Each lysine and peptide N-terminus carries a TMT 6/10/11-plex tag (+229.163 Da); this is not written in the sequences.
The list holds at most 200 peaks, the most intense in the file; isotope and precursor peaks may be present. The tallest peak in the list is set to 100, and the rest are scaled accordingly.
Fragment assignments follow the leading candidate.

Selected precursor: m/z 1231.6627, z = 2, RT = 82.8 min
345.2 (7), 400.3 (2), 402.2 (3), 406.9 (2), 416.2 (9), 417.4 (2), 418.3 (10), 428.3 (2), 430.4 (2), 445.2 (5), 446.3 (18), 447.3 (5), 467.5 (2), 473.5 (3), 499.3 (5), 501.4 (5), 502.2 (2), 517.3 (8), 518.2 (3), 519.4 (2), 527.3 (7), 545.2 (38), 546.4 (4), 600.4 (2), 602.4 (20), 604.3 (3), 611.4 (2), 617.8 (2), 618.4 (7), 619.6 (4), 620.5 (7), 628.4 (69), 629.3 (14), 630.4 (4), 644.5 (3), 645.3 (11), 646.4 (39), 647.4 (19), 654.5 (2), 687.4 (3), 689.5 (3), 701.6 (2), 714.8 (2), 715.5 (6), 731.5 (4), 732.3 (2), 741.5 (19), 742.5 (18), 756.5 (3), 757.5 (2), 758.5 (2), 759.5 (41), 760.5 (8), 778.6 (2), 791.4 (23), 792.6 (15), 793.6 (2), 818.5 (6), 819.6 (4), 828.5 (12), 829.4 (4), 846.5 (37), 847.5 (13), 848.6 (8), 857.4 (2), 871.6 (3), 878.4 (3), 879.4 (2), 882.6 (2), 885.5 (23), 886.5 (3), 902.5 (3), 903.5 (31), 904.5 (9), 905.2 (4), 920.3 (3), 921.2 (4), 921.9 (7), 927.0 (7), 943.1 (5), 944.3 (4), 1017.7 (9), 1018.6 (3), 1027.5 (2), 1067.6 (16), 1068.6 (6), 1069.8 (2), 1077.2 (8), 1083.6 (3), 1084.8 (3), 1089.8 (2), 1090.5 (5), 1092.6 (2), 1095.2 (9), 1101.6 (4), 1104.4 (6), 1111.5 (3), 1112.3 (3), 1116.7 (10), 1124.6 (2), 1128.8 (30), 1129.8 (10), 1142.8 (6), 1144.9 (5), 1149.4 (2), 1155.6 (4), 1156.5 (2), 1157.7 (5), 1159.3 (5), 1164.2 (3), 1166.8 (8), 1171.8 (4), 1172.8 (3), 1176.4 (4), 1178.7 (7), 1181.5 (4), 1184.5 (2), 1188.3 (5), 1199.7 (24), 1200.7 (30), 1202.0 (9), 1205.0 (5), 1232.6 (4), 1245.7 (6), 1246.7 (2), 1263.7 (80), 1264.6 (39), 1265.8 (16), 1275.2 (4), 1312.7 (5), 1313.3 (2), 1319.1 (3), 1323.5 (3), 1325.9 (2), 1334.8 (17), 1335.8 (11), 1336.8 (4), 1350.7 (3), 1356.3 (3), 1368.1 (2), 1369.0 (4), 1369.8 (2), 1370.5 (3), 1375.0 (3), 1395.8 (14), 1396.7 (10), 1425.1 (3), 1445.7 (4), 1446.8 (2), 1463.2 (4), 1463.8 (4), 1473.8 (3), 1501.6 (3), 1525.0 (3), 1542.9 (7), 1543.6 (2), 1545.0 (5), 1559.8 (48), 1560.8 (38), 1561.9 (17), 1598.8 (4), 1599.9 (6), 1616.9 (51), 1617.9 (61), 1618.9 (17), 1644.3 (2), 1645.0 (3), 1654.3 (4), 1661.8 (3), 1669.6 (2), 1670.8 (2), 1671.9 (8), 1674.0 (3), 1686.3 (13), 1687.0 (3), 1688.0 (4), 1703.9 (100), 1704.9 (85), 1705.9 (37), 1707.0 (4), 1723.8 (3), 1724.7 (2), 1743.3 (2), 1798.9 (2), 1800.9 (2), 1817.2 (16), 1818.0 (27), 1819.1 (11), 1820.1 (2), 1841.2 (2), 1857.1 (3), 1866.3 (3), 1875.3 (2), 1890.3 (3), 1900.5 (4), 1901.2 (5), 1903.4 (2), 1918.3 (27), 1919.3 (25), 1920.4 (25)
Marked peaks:
- y3 +QLR, 416.2
- y5 +VE, 644.5
- y6 +F, 791.4
- y8 +FE, 1067.6
- y9 +V, 1166.8
- y10 +P, 1263.7
- y11 +A, 1334.8
- y13 +PQ, 1559.8
- y14 +G, 1616.9
- y15 +S, 1703.9
- b1 +D, 345.2
- b2 +T, 446.3
- b4 +VT, 646.4
- b5 +I, 759.5
- b6 +S, 846.5
- b7 +G, 903.5
- b9 +PQ, 1128.8
- b10 +A, 1199.7
- b12 +PV, 1395.8
- b13 +F, 1542.9
- b14 +E, 1671.9
- y7-H2O, 902.5
- y10-H2O, 1245.7
- y14-H2O, 1598.8
- b2-H2O, 428.3
- b4-H2O, 628.4
- b5-H2O, 741.5
- b6-H2O, 828.5
- b7-H2O, 885.5
- b15-H2O, 1800.9
- a2, 418.3
- a3, 517.3
- a4, 618.4
- a5, 731.5
- a6, 818.5
- y4 or b3, 545.2
- y3 M+1, 417.4
- b2 M+1, 447.3
- b4-H2O M+1, 629.3
- b4 M+1, 647.4
- b5 M+1, 760.5
- b6-H2O M+1, 829.4
- b6 M+1, 847.5
- b7 M+1, 904.5
- y8 M+1, 1068.6
- b9 M+1, 1129.8
- y10 M+1, 1264.6
- y11 M+1, 1335.8
- b12 M+1, 1396.7
- y13 M+1, 1560.8
- y14 M+1, 1617.9
- y15 M+1, 1704.9
Top hit: DTVTISGPQAPVFEFVEQLR 99%
Mods: only the fixed ones | Formula: C109[13C]4H177N26[15N]O34 | Intensity explained: 60% | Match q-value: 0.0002 | Protein match: Fatty acid synthase (FASN, P49327) | Protein's organism: Homo sapiens | Observed mass: 2461.311 Da | Residues the ladder does not order: V3-T4, P8-Q9, V16-E17, Q18-R20

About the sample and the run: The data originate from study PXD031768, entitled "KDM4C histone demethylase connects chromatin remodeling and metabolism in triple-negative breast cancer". The sample material stems from Homo sapiens. Experimental condition: extract: KDM4C chromatin immunoprecipitation (RIME). Enzyme: trypsin. For these measurements the instrument was LTQ Orbitrap Velos and fragmentation was done by CID. MS2 resolution: low (0.5 m/z tolerance).